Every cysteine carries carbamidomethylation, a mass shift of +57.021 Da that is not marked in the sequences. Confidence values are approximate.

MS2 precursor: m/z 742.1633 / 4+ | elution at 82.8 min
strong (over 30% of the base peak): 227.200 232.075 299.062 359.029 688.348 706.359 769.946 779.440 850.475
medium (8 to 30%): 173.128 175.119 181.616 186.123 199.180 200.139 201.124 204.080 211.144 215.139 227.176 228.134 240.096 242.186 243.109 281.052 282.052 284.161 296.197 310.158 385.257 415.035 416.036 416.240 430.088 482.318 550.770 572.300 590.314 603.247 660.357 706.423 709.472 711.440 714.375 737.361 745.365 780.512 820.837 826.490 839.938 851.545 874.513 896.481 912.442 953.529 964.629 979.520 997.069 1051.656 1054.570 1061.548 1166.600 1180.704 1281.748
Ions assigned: 709.472 [y6], 780.512 [y7 +A], 851.545 [y8 +A], 964.629 [y9 +I], 1051.656 [y10 +S], 1180.704 [y11 +E], 1281.748 [y12 +T], 769.946 [y15(2+) +GTV], 826.490 [y16(2+) +I], 997.069 [y19(2+) +VNQ], 820.837 [y23(3+)], 232.075 [b2 +AC], 714.375 [b12(2+)], 204.080 [a2]
Best match: ACNCLLLKVNQIGTVTESIAAHLLAKK - 90%
PTMs: only the fixed ones; Molecular formula: C129H225N37O38S2; Mass error: -0.4 ppm; Matched intensity: 20%; Bond coverage: 12 of 26; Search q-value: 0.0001; Protein match: Enolase (Eno, P15007); Residues: 404-430; Species: Drosophila melanogaster

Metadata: The material is from Drosophila melanogaster. Sample conditions: material: ovary; genotype: transgenic Zucchini-TurboID; treatment: bait: Zucchini-TurboID; extract: streptavidin-enriched biotinylated peptides. The digestion used trypsin. Run on Orbitrap Eclipse, fragmented with HCD.